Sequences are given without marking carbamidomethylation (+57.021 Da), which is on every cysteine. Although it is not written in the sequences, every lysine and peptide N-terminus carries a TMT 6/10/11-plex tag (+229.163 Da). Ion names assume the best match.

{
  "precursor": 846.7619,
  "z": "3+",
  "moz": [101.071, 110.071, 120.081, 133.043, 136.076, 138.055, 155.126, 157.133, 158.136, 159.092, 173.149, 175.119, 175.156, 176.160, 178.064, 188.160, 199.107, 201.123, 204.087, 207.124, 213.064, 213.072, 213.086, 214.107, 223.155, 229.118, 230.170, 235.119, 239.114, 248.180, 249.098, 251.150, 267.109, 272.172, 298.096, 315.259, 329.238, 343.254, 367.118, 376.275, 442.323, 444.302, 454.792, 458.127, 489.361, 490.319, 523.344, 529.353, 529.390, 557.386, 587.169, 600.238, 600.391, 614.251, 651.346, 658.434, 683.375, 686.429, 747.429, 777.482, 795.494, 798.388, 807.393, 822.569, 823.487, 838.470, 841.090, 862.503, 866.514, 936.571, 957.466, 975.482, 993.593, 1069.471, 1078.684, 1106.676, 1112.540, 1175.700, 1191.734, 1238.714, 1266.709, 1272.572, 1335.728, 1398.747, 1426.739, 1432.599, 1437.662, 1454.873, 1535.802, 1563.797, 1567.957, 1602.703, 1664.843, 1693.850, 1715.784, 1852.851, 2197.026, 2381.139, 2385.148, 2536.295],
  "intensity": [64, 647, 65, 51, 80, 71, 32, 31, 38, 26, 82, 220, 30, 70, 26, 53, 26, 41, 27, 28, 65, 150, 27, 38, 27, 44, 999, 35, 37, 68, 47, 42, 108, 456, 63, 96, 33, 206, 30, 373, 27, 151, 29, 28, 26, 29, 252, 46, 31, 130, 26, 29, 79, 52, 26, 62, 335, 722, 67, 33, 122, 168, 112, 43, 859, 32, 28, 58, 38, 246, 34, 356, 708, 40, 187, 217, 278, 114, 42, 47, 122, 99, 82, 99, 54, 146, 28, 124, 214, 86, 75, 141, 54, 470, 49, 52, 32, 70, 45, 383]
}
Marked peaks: 376.275 (y_1 +K), 523.344 (y_2 +F), 683.375 (y_3 +C), 975.482 (y_5 +EY), 1112.540 (y_6 +H), 1272.572 (y_7 +C), 1432.599 (y_8 +C), 1602.703 (y_10 +GI), 1715.784 (y_11 +L), 1852.851 (y_12 +H), 343.254 (b_1 +I), 444.302 (b_2 +T), 557.386 (b_3 +L), 686.429 (b_4 +E), 823.487 (b_5 +H), 936.571 (b_6 +L), 993.593 (b_7 +G), 1106.676 (b_8 +I), 1266.709 (b_9 +C), 1426.739 (b_10 +C), 1563.797 (b_11 +H), 957.466 (y_5-H2O), 315.259 (a_1), 529.390 (a_3), 658.434 (a_4), 795.494 (a_5), 1078.684 (a_8), 1238.714 (a_9), 1398.747 (a_10), 1535.802 (a_11), 841.090 (prec-NH3^3), 223.155 (HL-CO internal), 239.114 (EH-CO internal), 249.098 (EH-H2O internal), 251.150 (HL internal), 267.109 (EH internal), 298.096 (CH internal), 458.127 (CCH internal), 587.169 (CCHE internal), 110.071 (imm H), 120.081 (imm F), 133.043 (imm C(cam)), 136.076 (imm Y), 230.170 (tag ion)
Peptide: ITLEHLGICCHEYCFK
Probability correct: 99%
Not ruled out: -
Mods: only the fixed ones
Theoretical neutral mass: 2537.2635 Da
Precursor error: +0.2 ppm
Backbone bonds with an ion: 14 of 15
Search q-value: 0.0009
Precursor neutral mass: 2537.264 Da

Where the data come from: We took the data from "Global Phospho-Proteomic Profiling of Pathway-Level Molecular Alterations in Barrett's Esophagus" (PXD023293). The material is from Homo sapiens. Conditions of this sample: material: esophageal biopsy; multiplexed: Barrett's esophagus, paired adjacent normal and non-Barrett's control biopsies. Peptides were generated by digestion with trypsin. These spectra were measured on Q Exactive HF-X. Charge deconvolution was applied to those fragments whose charge was readable.